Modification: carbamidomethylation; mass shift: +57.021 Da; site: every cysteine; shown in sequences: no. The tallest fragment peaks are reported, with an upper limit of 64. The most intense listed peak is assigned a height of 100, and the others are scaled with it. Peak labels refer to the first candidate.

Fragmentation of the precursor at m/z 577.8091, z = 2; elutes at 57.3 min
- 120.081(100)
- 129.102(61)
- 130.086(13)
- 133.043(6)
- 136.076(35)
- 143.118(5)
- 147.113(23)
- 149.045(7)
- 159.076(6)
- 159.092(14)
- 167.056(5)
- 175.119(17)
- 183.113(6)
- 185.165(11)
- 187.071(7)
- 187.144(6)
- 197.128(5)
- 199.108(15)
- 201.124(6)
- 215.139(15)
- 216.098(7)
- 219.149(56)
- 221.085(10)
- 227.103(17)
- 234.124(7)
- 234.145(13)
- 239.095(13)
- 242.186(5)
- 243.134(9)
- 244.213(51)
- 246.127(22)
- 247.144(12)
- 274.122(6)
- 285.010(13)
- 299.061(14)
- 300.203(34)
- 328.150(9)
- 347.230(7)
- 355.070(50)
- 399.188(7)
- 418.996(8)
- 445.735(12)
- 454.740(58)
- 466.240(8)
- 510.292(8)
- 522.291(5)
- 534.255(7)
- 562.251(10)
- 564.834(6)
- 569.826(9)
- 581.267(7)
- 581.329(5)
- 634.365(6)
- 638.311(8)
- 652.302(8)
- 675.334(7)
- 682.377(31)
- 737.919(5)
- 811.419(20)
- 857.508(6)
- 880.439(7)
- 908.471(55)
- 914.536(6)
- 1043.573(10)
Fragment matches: 120.081 = Imm-F, 129.102 = y1-H2O+, 130.086 = y1-NH3+, 136.076 = Imm-Y, 147.113 = y1+, 183.113 = LS-H2O internal, 199.108 = PE-CO internal, 201.124 = LS internal, 219.149 = a2+, 227.103 = PE internal, 234.145 = y2+, 247.144 = b2+, 328.150 = PET internal, 347.230 = y3+, 399.188 = PETA internal, 445.735 = y8-H2O++, 454.740 = y8++, 510.292 = y4+, 562.251 = PETAY internal, 581.329 = y5+, 675.334 = PETAYL internal, 682.377 = y6+, 811.419 = y7+, 908.471 = y8+
Likeliest peptide: VFPETAYLSK - firm, 99%
Mods: none; Molecular formula: C55H83N11O16; Calculated monoisotopic mass: 1153.6019 Da; Mass error: +1.5 ppm; Matched intensity: 56%; Backbone bonds with an ion: 8 of 9; Protein: NAD-dependent epimerase/dehydratase domain-containing protein (EHI_098800, C4M882); Protein's organism: Entamoeba histolytica; Order taken from the database: V1-F2

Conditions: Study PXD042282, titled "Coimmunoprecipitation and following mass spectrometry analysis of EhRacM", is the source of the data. Organism of origin: Entamoeba histolytica HM-1:IMSS. Enzyme used for proteolysis: trypsin. Measured on Orbitrap Fusion Lumos.